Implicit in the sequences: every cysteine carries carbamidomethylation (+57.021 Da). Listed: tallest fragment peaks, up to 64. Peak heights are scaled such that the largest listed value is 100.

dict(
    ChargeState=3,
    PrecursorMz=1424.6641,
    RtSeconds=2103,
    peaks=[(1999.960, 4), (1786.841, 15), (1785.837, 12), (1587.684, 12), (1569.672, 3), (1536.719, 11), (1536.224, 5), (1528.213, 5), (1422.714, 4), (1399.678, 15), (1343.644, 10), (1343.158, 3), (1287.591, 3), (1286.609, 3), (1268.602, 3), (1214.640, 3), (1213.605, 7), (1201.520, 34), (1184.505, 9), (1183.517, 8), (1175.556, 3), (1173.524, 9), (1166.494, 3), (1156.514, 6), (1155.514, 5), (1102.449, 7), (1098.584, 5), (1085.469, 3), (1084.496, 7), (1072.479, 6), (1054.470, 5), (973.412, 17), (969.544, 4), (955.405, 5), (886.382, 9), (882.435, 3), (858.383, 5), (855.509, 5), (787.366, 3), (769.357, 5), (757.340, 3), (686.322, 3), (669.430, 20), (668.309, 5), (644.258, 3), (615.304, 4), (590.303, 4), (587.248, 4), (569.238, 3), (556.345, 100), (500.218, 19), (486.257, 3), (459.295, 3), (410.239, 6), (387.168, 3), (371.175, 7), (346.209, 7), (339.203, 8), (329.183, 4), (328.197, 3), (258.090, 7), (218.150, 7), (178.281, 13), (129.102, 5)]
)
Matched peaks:
556.345,y5
1201.520,b10
669.430,y6
500.218,int. PCLE
973.412,b8
1786.841,y15 13C
1399.678,y11
1587.684,b14
1785.837,y15
1536.719,y27²⁺ 13C
1173.524,a10
1184.505,b10-NH3
339.203,b3-H2O
1183.517,b10-H2O
1102.449,b9
371.175,int. PCL
258.090,int. PC
346.209,y3
1213.605,y10
218.150,y2
410.239,int. PLQA
129.102,y1-H2O
858.383,b7
855.509,y7
955.405,b8-H2O
1536.224,y27²⁺
1098.584,y9
329.183,y3-NH3
969.544,y8
587.248,int. PCLES
615.304,b5
1999.960,y17
387.168,int. PTGM
459.295,y4
328.197,y3-H2O
486.257,b4
686.322,int. PCLESV
1343.158,y23²⁺
1569.672,b14-H2O
Candidates: {"DLKEENEDEVPTGMPCLESVTIGDDVWDENWLPLQAK": 0.99}
Modified residues: only the fixed ones
Chemical formula: C185H283N45O67S2
Error: +3.3 ppm
Explained intensity: 78%
Backbone bonds with an ion: 19 of 36
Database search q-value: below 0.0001
Protein match: Tudor domain-containing protein 5 (Tdrd5, Q5VCS6)
Organism: Mus musculus
Observed mass: 4270.970 Da
Order not fixed by the main ion series: D1-E4, N6-E7, P11-M14, P15-V20, T21-I22, G23-V26, A36-K37

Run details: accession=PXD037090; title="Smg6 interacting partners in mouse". The sample originates from Mus musculus. Conditions of this sample: material: chromatoid body from testis; genotype: control (Smg6 floxed, Ngn3-Cre negative); extract: DDX4 immunoprecipitation (chromatoid body isolation). The proteins had been digested by trypsin. Setup: LTQ Orbitrap Elite, HCD.